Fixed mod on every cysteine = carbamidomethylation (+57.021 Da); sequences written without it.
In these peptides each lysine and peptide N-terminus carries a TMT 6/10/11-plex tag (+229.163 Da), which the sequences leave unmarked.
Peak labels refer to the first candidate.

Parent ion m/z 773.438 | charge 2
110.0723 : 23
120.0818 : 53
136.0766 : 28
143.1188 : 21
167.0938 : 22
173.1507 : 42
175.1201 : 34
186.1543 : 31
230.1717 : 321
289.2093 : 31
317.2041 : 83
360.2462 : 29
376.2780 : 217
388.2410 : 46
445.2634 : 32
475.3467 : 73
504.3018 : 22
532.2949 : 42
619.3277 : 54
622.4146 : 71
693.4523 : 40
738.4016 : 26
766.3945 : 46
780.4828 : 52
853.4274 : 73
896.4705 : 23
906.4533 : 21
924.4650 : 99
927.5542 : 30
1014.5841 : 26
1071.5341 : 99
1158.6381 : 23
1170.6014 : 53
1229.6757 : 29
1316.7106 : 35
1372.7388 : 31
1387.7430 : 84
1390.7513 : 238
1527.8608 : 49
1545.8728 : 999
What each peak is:
y1	376.2780
y2	475.3467
y3	622.4146
y4	693.4523
y5	780.4828
y6	927.5542
y7	1014.5841
y9	1158.6381
y10	1229.6757
b1	317.2041
b2	388.2410
b3	445.2634
b4	532.2949
b5	619.3277
b6	766.3945
b7	853.4274
b8	924.4650
b9	1071.5341
b10	1170.6014
b8-H2O	906.4533
a1	289.2093
a2	360.2462
a4	504.3018
a6	738.4016
a8	896.4705
precursor	1545.8728
immonium F	120.0818
whole tag	230.1717
Possible peptides:
  SAGSSFSAFVK: 99%
Molecular formula: C65[13C]8H114N14[15N]2O20
Calculated monoisotopic mass: 1544.8604 Da
Share of listed intensity explained: 81%
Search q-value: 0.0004
Measured neutral mass: 1544.861 Da

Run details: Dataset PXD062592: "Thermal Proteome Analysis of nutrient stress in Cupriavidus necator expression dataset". The specimen is from Cupriavidus necator H16. Sample conditions: strain: H16; material: cells. Digestion enzyme: trypsin. What were the spectra measured on? Q Exactive. Processing: isotope clusters collapsed and converted to charge 1; other peaks left as measured.